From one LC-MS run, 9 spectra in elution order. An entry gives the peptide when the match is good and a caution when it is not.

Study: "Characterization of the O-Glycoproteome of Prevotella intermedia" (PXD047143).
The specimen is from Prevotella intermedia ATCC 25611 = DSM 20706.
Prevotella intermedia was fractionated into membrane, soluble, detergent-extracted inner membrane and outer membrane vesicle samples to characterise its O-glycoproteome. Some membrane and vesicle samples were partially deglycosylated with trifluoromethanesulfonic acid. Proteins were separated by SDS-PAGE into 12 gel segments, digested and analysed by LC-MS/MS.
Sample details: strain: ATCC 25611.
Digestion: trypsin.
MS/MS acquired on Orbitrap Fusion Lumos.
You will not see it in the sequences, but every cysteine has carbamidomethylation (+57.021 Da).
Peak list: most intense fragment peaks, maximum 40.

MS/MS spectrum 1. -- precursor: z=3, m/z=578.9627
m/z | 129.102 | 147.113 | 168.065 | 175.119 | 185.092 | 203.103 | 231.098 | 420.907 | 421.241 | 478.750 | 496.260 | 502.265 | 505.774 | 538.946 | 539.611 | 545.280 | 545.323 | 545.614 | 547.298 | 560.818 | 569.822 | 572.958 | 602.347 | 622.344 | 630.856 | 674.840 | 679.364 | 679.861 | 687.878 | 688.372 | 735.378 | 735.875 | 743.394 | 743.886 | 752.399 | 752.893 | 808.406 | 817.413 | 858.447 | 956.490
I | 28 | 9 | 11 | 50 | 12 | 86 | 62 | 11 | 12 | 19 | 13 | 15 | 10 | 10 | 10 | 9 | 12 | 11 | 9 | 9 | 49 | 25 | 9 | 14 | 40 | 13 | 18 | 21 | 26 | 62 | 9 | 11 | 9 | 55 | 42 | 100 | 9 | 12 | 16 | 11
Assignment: TEEN(+0.98)GNSLARPPHRR
P(correct): 80%
Other contenders: TEENGNSLARPPHRR isolated at M+1 [10%]
The 1 Da shift has two readings: isotope or deamidation.
Measured neutral mass: 1733.866 Da
Ion assignments for the leading candidate:
m/z 752.893: y13++
m/z 203.103: a2+
m/z 688.372: y12++
m/z 231.098: b2+
m/z 743.886: y13-H2O++
m/z 175.119: y1+
m/z 630.856: y11++
m/z 572.958: p-H2O+++
m/z 679.861: y12-NH3++
m/z 679.364: y12-H2O++
m/z 502.265: y13+++
m/z 622.344: y11-NH3++
m/z 817.413: y14++
m/z 545.323: y9++
m/z 545.614: y14+++ iso1
m/z 602.347: y10++
m/z 545.280: y14+++
m/z 808.406: y14-H2O++

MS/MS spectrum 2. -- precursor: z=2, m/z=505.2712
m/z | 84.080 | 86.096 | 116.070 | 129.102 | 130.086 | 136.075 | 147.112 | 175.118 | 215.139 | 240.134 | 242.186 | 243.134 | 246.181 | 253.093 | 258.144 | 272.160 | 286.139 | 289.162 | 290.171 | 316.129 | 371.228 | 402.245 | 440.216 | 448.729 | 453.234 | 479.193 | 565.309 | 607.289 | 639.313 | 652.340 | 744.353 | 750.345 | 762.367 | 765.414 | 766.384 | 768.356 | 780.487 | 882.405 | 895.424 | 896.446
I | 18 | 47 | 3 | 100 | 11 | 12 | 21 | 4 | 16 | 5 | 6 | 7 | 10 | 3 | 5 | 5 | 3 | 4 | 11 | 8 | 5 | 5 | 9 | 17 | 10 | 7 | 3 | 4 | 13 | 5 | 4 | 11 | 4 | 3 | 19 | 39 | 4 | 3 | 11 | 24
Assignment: IKEWYE(+14.02)K
P(correct): 90%
Modified residues: methylation on E6
Calculated mass: 1008.5280 Da
Measured neutral mass: 1008.528 Da
Ion assignments:
m/z 129.102: y1-H2O+
m/z 86.096: immonium L/I
m/z 768.356: y5+
m/z 896.446: y6+
m/z 147.112: y1+
m/z 84.080: immonium K-NH3
m/z 448.729: y6++
m/z 639.313: y4+
m/z 136.075: immonium Y
m/z 130.086: y1-NH3+
m/z 290.171: y2+
m/z 750.345: y5-H2O+
m/z 453.234: y3+
m/z 440.216: y6-NH3++
m/z 316.129: int(EW)
m/z 479.193: int(EWY)
m/z 242.186: b2+
m/z 240.134: int(KE-H2O)
m/z 371.228: b3+
m/z 258.144: int(KE)
m/z 272.160: y2-H2O+
m/z 607.289: int(KEWY)

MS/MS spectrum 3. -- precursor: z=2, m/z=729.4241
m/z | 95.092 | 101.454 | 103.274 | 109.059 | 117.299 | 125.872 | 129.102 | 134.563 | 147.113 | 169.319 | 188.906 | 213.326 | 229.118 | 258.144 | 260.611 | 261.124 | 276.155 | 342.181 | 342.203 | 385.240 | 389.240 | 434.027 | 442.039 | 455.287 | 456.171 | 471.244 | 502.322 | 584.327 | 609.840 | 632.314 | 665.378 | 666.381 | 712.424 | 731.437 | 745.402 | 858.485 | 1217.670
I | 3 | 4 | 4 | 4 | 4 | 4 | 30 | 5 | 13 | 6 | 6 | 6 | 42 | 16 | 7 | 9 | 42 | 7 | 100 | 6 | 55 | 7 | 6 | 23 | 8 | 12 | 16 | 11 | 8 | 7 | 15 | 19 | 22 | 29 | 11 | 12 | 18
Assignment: ENLVKKNEIIEK isolated at M+1
P(correct): 85%
Modified residues: none
Calculated mass: 1455.8297 Da
Measured neutral mass: 1456.834 Da (M+1 peak)
Ion assignments:
m/z 389.240: y3+
m/z 276.155: y2+
m/z 129.102: y1-H2O+
m/z 712.424: b6+
m/z 258.144: y2-H2O+
m/z 502.322: y4+
m/z 147.113: y1+
m/z 745.402: y6+

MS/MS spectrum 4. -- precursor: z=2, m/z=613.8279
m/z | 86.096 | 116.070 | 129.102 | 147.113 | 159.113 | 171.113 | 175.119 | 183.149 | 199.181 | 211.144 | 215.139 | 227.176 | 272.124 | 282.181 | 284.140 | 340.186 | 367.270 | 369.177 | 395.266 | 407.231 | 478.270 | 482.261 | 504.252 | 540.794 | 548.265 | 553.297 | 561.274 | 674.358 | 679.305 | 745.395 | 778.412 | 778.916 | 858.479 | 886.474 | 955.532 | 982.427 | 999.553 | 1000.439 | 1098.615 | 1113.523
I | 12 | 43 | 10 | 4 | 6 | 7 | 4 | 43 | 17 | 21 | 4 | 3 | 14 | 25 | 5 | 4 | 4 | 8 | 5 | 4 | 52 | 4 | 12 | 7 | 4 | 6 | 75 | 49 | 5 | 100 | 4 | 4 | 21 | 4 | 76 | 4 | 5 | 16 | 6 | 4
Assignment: AGE(+14.02)PIALGGNTGR
P(correct): 85%
Modified residues: methylation on E3
Calculated mass: 1225.6415 Da
Measured neutral mass: 1225.641 Da
Ion assignments:
m/z 745.395: y8+
m/z 955.532: y10+
m/z 561.274: y6+
m/z 478.270: y10++
m/z 674.358: y7+
m/z 183.149: int(PI-CO)
m/z 282.181: int(PIA)
m/z 211.144: int(PI)
m/z 858.479: y9+
m/z 272.124: b3+
m/z 86.096: immonium L/I
m/z 504.252: y5+
m/z 369.177: b4+
m/z 540.794: y11-H2O++
m/z 171.113: int(LG)
m/z 553.297: b6+
m/z 395.266: int(PIAL)
m/z 482.261: b5+
m/z 175.119: y1+

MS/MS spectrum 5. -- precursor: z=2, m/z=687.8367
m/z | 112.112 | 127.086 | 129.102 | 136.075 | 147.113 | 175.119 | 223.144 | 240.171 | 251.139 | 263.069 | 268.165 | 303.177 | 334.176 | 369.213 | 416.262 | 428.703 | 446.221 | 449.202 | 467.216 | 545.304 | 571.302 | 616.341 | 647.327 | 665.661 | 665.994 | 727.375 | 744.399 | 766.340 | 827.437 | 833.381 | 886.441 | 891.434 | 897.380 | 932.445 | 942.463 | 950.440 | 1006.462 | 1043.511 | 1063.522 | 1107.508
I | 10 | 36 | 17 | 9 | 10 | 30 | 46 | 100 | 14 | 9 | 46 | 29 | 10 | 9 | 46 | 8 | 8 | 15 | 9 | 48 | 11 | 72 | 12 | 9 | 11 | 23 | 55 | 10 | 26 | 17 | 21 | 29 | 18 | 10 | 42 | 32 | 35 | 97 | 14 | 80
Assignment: (+26.02)-QLTDM(+15.99)QAELQR
P(correct): 80%
Measured neutral mass: 1373.659 Da
Ion assignments:
m/z 240.171: a2+
m/z 1043.511: y9-CH4SO+
m/z 1107.508: y9+
m/z 616.341: y5+
m/z 744.399: y6+
m/z 545.304: y4+
m/z 416.262: y3+
m/z 268.165: b2+
m/z 942.463: y8-CH4SO+
m/z 127.086: a1+
m/z 1006.462: y8+
m/z 175.119: y1+
m/z 891.434: y7+
m/z 303.177: y2+
m/z 827.437: y7-CH4SO+
m/z 727.375: y6-NH3+
m/z 251.139: b2-NH3+
m/z 369.213: b3+
m/z 263.069: int(DM(+15.99))
m/z 467.216: b4-NH3+
m/z 446.221: y7++

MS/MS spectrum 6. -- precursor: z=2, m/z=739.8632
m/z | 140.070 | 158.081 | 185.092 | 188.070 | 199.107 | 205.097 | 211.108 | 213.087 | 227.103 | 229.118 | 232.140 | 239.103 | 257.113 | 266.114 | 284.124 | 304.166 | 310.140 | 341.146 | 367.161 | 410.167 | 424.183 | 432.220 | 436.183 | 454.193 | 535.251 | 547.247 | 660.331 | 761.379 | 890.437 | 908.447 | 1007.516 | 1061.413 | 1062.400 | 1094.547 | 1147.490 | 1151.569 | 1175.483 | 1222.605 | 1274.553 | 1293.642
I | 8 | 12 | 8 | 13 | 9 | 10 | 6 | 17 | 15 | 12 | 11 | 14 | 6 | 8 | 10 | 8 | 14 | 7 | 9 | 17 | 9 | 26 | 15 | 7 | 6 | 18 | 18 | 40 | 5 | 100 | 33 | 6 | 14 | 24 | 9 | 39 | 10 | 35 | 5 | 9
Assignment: unassigned
Measured neutral mass: 1477.712 Da

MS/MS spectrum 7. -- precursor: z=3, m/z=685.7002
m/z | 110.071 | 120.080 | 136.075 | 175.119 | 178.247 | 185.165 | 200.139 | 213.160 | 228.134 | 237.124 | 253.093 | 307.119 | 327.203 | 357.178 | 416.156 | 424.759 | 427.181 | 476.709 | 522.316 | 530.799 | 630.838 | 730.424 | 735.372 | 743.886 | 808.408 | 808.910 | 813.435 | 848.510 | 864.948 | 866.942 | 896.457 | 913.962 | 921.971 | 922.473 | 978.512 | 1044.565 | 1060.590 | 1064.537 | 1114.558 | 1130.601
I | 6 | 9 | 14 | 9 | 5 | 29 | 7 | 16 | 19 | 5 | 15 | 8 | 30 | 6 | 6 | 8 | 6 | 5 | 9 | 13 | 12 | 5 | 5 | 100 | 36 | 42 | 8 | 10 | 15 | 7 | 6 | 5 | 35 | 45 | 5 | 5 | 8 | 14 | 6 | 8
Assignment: unassigned
Measured neutral mass: 2054.079 Da

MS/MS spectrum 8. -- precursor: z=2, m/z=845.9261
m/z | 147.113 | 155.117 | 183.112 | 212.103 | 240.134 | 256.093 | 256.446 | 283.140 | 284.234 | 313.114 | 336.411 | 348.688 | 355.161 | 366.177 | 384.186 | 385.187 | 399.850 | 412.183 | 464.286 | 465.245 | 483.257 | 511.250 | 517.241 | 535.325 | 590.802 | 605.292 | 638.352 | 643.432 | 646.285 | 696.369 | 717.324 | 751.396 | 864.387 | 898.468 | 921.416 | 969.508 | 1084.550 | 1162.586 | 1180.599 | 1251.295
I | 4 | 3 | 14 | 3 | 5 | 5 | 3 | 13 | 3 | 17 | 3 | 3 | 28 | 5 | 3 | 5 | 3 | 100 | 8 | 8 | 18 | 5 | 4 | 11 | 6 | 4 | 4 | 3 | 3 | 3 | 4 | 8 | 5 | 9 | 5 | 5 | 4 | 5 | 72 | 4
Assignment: (+26.02)-VGGDGVPNAFSEAFGIK
P(correct): 90%
Modified residues: an acetaldehyde adduct on the N-terminus
Calculated mass: 1689.8362 Da
Measured neutral mass: 1689.838 Da
Ion assignments:
m/z 412.183: b5+
m/z 1180.599: y11+
m/z 355.161: b4+
m/z 483.257: a6+
m/z 183.112: b2+
m/z 283.140: int(PNA)
m/z 535.325: y5+
m/z 898.468: y8+
m/z 464.286: y4+
m/z 751.396: y7+
m/z 590.802: y11++
m/z 1162.586: y11-H2O+
m/z 511.250: b6+
m/z 969.508: y9+
m/z 240.134: b3+
m/z 147.113: y1+
m/z 517.241: int(PNAFS)
m/z 646.285: int(PNAFSE)
m/z 384.186: a5+
m/z 212.103: int(PN)
m/z 155.117: a2+

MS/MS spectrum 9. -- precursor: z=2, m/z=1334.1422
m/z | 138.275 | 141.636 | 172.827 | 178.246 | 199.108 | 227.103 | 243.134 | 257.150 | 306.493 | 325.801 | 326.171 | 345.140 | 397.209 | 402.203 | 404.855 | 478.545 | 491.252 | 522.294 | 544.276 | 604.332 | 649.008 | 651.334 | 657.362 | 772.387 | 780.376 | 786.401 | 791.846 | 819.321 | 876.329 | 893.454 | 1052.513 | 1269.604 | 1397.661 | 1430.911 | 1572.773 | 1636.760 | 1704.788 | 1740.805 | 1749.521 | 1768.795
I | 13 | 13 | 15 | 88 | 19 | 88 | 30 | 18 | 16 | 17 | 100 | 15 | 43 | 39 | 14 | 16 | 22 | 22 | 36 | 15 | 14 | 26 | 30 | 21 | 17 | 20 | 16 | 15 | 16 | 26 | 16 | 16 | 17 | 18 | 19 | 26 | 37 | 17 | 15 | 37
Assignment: IEPEVAFIDQQELM(+15.99)DLEEDFIK
P(correct): 90%
Modified residues: oxidation on M14
Calculated mass: 2666.2673 Da
Measured neutral mass: 2666.270 Da
Ion assignments:
m/z 326.171: int(PEV)
m/z 397.209: int(PEVA)
m/z 1704.788: y14-CH4SO+
m/z 1768.795: y14+
m/z 544.276: int(PEVAF)
m/z 243.134: b2+
m/z 657.362: int(PEVAFI)
m/z 651.334: y5+
m/z 893.454: y7+
m/z 522.294: y4+
m/z 786.401: b7+
m/z 1397.661: y11+
m/z 780.376: y6+